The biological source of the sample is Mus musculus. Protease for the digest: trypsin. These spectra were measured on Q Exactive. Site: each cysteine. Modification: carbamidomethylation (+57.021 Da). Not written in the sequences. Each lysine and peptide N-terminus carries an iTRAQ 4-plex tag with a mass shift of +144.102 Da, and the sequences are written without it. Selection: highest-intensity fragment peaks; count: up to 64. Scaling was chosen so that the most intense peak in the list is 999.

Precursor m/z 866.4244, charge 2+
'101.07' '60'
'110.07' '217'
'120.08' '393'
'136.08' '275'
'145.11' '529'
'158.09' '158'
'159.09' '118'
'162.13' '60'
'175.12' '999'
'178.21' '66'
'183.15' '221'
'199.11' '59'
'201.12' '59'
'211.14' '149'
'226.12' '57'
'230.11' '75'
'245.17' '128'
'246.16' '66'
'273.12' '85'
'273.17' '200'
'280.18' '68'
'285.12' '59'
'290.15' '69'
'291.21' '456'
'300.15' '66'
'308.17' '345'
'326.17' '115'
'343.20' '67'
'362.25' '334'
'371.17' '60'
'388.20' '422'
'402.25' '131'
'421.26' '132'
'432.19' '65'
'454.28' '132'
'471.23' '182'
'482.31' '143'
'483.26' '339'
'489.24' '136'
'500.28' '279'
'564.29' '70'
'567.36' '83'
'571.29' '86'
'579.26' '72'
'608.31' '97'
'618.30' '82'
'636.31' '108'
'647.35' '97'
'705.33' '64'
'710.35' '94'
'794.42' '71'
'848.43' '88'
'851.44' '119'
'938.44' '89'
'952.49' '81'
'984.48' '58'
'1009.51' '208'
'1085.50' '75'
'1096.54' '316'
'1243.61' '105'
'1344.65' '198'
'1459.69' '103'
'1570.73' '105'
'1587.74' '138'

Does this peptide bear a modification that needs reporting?
Nope.

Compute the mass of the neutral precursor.
1730.834 Da. Working: subtract the proton mass 1.00728 from the m/z, then multiply by 2.

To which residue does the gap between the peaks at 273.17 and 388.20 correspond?
That is a gap of 115.03, so it matches aspartate (D) (residue mass 115.03).

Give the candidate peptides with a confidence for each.
QDTFSGTGFFPLDR
Probability: 99%
Lower-ranked matches: none

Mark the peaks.
175.12: y1; 145.11: intact tag; 388.20: b2; 120.08: imm. F; 483.26: y4-17; 1096.54: y10; 500.28: y4; 183.15: int PL-28; 1009.51: y9; 273.17: b1; 1344.65: y12; 471.23: b3-18; 158.09: y1-17; 211.14: int PL; 489.24: b3; 245.17: a1; 851.44: y7; 326.17: int PLD; 636.31: b4; 1243.61: y11; 1459.69: y13; 647.35: y5; 938.44: b8; 273.12: y2-17; 618.30: b4-18; 952.49: y8; 1085.50: b9; 794.42: y6; 290.15: y2; 705.33: b5-18; 101.07: imm. Q; 371.17: b2-17

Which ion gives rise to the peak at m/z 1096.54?
m/z 1096.54 is due to y10, that is, the last 10 residues (SGTGFFPLDR), charge 1+.

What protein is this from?
Ubiquitin carboxyl-terminal hydrolase 15 (Usp15, Q8R5H1), residues 933 to 946.